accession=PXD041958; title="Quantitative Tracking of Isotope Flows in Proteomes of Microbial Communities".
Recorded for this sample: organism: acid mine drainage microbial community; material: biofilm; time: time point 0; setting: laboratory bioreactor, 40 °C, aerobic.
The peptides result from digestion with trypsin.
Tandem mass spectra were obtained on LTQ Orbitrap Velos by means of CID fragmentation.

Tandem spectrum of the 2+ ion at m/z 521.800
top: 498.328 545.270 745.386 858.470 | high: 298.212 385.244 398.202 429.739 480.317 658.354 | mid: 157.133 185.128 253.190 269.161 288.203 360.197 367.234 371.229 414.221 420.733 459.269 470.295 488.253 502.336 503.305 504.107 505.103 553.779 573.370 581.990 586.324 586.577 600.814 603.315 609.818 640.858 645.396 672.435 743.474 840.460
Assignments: 157.133 a2 | 185.128 b2 | 269.161 y2 | 298.212 b3 | 367.234 b4-H2O | 385.244 b4 | 398.202 y3 | 420.733 y7-H2O++ | 429.739 y7++ | 480.317 b5-H2O | 498.328 b5 | 545.270 y4 | 645.396 b6 | 658.354 y5 | 745.386 y6 | 840.460 y7-H2O | 858.470 y7
Candidate: ALLSLFELH
ID confidence: 99%
Lower-ranked matches: none found
Modified residues: none
Molecular formula: C50H79N11O13
Calculated monoisotopic mass: 1041.5859 Da
Backbone bonds with an ion: 6 of 8
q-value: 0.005